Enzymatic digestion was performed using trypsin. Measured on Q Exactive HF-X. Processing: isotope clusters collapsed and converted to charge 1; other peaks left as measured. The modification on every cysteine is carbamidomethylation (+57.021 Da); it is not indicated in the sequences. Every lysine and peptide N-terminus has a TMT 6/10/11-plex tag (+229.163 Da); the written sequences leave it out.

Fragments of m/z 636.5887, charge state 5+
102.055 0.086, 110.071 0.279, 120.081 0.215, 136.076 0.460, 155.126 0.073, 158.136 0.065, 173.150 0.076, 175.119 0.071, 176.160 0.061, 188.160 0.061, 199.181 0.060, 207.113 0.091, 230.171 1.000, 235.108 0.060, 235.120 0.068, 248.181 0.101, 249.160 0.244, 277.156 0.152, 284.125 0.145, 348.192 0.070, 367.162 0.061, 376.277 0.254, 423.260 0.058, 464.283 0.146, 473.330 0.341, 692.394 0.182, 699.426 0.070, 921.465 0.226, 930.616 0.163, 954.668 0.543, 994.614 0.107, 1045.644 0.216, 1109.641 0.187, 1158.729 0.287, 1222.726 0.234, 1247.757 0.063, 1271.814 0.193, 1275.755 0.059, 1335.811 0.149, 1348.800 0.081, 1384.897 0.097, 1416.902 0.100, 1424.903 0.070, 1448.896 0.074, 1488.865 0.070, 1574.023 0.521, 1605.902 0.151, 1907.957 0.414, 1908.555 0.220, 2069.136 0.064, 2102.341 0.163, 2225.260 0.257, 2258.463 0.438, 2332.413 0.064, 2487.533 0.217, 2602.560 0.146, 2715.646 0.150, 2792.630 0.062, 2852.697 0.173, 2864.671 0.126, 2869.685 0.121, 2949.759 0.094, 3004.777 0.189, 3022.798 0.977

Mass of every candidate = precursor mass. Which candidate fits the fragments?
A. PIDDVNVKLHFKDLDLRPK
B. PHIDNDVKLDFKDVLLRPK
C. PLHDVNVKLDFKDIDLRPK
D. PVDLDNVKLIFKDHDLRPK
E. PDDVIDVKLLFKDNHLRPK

The answer is B.

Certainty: confident
Labelled peaks: 230.171 [whole tag]; 954.668 [y6]; 1574.023 [y9]; 2258.463 [y13]; 473.330 [y2]; 110.071 [H immonium]; 2225.260 [b13]; 376.277 [y1]; 921.465 [b6]; 2487.533 [y15]; 120.081 [F immonium]; 692.394 [b4]; 2852.697 [y18]; 1605.902 [b10]; 2715.646 [y17]; 2602.560 [y16]; 464.283 [b2]; 1275.755 [b16++]